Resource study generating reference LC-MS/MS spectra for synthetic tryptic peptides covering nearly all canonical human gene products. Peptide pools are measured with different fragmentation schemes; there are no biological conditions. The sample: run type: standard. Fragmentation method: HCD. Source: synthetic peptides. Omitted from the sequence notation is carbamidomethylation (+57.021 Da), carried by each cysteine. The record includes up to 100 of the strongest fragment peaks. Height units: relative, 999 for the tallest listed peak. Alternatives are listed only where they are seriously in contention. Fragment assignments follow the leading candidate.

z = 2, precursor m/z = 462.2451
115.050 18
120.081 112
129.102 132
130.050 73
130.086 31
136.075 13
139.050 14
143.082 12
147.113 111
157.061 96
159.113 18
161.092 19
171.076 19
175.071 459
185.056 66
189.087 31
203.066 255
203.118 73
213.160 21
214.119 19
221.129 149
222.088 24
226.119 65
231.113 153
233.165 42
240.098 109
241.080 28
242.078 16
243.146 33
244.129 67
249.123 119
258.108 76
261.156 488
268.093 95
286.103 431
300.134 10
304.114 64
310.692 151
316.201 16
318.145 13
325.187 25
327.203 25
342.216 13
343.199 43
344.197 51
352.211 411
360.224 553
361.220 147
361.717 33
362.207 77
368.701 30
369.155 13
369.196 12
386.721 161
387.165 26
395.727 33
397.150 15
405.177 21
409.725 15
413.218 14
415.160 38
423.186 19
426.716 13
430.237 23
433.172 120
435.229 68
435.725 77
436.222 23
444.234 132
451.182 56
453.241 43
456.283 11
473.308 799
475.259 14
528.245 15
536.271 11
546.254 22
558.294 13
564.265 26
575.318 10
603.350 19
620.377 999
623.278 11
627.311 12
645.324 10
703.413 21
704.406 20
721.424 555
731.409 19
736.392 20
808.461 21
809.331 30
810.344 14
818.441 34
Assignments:
y1 147.113
y2 261.156
y3 360.224
y4 473.308
y5 620.377
y5++ 310.692
y6 721.424
y7 808.461
b2 203.066
b3 304.114
b4 451.182
b5 564.265
y1-H2O 129.102
y1-NH3 130.086
y2-H2O 243.146
y2-NH3 244.129
y3-H2O 342.216
y3-NH3 343.199
y4-NH3 456.283
y5-NH3 603.350
y6-H2O 703.413
y6-H2O++ 352.211
y7-H2O++ 395.727
b2-H2O 185.056
b3-H2O 286.103
b4-H2O 433.172
b5-H2O 546.254
b6-H2O 645.324
a2 175.071
a4 423.186
a5 536.271
prec-H2O++ 453.241
internal ST-CO 161.092
internal ST-H2O 171.076
internal ST 189.087
internal IV 213.160
internal VN 214.119
internal TF-CO 221.129
internal TF-H2O 231.113
internal TF 249.123
internal IVN 327.203
internal TFI-H2O 344.197
internal TFI 362.207
Imm-F 120.081
Candidate: DSTFIVNK - 0.99
Molecular formula: C41H66N10O14
Intensity explained: 78%
Precursor neutral mass: 922.476 Da
Residues whose order the peaks leave open: none